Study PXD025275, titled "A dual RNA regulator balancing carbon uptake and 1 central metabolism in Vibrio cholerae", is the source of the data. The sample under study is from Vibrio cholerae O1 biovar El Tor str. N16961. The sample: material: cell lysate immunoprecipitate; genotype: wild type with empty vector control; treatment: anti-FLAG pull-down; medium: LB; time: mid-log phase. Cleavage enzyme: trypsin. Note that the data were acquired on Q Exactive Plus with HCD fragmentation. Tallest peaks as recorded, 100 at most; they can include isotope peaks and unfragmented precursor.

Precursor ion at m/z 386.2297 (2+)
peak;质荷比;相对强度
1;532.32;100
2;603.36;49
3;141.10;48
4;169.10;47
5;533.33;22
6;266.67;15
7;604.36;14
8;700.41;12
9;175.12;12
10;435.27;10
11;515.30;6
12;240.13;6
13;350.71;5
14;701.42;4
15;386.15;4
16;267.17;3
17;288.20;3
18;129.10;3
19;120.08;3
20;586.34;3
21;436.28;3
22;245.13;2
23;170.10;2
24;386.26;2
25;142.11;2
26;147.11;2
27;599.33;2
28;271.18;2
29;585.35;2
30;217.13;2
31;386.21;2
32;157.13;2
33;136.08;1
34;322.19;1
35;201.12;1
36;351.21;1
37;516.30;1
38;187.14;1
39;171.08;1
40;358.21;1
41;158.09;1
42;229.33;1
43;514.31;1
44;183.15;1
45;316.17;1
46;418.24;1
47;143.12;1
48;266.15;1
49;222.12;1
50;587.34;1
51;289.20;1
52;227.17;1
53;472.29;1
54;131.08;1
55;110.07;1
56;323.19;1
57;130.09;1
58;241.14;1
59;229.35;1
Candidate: APAPFLR, probability 99%
Mods: none
Chemical formula: C37H58N10O8
Mass error: +1.2 ppm
Protein: Transcriptional regulator, LysR family (VC_A1020, Q9KKT0)
Organism: Vibrio cholerae
Measured neutral mass: 770.445 Da
Fragment ions: 175.12 (y1 +R); 288.20 (y2 +L); 435.27 (y3 +F); 532.32 (y4 +P); 266.67 (y4^2); 603.36 (y5 +A); 700.41 (y6 +P); 350.71 (y6^2); 169.10 (b2 +AP); 240.13 (b3 +A); 158.09 (y1-NH3); 271.18 (y2-NH3); 418.24 (y3-NH3); 514.31 (y4-H2O); 515.30 (y4-NH3); 586.34 (y5-NH3); 222.12 (b3-H2O); 141.10 (a2); 217.13 (internal PF-CO); 245.13 (internal PF); 266.15 (internal PAP); 316.17 (internal APF); 358.21 (internal PFL); 120.08 (imm F); 142.11 (a2+i); 170.10 (b2+i); 241.14 (b3+i); 267.17 (y4^2+i); 289.20 (y2+i); 351.21 (y6^2+i); 436.28 (y3+i); 516.30 (y4-NH3+i); 533.33 (y4+i); 587.34 (y5-NH3+i); 604.36 (y5+i); 701.42 (y6+i)